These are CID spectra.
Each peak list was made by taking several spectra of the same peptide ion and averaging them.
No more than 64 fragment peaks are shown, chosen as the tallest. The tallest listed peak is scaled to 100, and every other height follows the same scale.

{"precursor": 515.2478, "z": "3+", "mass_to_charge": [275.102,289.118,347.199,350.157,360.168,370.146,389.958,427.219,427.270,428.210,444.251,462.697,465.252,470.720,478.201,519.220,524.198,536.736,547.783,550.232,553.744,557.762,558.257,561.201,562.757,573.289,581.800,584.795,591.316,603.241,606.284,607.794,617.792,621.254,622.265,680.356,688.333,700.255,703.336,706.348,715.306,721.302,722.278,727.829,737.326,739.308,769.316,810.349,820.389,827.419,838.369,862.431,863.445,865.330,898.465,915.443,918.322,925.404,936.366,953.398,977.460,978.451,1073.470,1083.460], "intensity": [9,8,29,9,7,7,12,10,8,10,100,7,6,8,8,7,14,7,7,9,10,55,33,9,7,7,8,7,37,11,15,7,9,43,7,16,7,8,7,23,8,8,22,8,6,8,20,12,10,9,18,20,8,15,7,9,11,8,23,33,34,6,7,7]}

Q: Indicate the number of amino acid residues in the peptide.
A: A total of 14 residues.

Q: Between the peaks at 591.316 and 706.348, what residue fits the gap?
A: A residue mass of 115.027, that of aspartate (D), matches the observed gap of 115.032.

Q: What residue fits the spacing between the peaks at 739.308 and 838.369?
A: They sit 99.061 apart, and that matches valine (V) (residue mass 99.068).

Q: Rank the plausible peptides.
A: ANFPHN[Deamidated]GVDFPTAR
Match confidence: confident

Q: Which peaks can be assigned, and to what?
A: 347.199 y3, 427.219 y4-NH3, 444.251 y4, 550.232 b5-NH3, 557.762 y10 2+, 558.257 y10 2+ iso1, 591.316 y5, 606.284 y11 2+, 621.254 internal-PHN[Deamidated]GVD, 622.265 internal-PHN[Deamidated]GVD iso1, 688.333 y6-H2O, 706.348 y6, 721.302 b7-H2O, 722.278 b7-NH3, 727.829 y13-H2O 2+, 739.308 b7, 838.369 b8, 862.431 y8, 863.445 y8 iso1, 925.404 a9, 936.366 b9-NH3, 953.398 b9, 977.460 y9, 978.451 y9 iso1

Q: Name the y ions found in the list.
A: y3, y4, y5, y6, y8, y9, y10 and y11.

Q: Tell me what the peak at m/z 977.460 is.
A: m/z 977.460: y9, the last 9 residues (NGVDFPTAR), charge 1+.

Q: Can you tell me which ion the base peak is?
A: At m/z 444.251 the ion is y4, which denotes the last 4 residues (PTAR), charge 1+.